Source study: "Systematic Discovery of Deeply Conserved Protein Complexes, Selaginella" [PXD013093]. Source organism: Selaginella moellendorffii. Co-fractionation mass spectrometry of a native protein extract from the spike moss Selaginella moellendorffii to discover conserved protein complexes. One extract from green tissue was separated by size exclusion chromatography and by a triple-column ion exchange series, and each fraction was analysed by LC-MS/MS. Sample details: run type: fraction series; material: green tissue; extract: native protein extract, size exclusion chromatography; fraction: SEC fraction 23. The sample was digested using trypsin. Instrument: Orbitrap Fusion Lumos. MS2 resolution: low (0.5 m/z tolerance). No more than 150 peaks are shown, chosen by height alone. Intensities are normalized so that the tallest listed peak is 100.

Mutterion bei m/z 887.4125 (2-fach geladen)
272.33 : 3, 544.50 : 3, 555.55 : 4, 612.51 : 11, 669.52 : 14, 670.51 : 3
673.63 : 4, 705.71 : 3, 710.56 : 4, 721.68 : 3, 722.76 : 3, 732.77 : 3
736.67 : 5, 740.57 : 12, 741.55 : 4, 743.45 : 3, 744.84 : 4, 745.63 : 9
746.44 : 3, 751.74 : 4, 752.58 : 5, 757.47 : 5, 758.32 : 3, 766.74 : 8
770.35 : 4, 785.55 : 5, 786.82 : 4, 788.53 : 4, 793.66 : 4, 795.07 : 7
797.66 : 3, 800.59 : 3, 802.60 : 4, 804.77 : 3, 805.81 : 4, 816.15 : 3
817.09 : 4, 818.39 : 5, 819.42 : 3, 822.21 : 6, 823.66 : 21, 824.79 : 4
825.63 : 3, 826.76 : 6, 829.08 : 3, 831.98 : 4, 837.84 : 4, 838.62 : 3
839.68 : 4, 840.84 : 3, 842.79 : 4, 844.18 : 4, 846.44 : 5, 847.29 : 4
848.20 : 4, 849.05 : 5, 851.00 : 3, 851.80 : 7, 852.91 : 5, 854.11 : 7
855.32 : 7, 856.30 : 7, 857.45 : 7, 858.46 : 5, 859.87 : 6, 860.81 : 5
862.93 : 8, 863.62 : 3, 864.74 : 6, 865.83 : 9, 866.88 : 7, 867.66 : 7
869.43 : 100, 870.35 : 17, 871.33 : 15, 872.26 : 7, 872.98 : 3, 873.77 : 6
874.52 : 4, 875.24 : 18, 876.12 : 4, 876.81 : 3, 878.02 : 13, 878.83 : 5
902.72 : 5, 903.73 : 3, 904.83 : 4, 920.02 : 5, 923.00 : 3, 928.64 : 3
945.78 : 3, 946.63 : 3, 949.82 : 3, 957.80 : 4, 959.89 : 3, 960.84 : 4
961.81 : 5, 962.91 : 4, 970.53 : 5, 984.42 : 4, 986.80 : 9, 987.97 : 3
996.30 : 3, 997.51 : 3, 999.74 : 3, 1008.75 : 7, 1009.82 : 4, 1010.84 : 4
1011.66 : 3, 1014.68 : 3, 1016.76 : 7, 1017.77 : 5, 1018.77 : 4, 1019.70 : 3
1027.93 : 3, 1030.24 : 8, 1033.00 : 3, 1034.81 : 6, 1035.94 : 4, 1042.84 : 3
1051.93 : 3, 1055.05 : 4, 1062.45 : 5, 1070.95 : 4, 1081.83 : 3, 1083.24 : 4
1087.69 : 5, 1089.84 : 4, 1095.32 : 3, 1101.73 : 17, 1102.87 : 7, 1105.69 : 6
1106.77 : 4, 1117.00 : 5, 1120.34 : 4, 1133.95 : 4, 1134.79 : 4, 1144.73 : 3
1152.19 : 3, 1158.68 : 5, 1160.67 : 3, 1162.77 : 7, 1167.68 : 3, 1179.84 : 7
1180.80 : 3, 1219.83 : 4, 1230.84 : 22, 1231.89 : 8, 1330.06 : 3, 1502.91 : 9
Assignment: EISDVEDVM[Oxidation]AGGPWPR
Assignment confidence: 99%
Modifications: oxidation on M9
Mass error: +3.7 ppm
Intensity explained: 19%
Order not shown by the fragments: E1-I2, S3-V5, V8-M9, P13-W14, P15-R16
What each peak is:
272.33 → y2
555.55 → y4
612.51 → y5
669.52 → y6
740.57 → y7
986.80 → y9
1101.73 → y10
1230.84 → y11
766.74 → y14(2+)
544.50 → b5
788.53 → b7
1105.69 → b10
1162.77 → b11
1219.83 → b12
1502.91 → b14
1087.69 → b10-H2O
1144.73 → b11-H2O
670.51 → y6 isotope
741.55 → y7 isotope
987.97 → y9 isotope
1102.87 → y10 isotope
1106.77 → b10 isotope
1231.89 → y11 isotope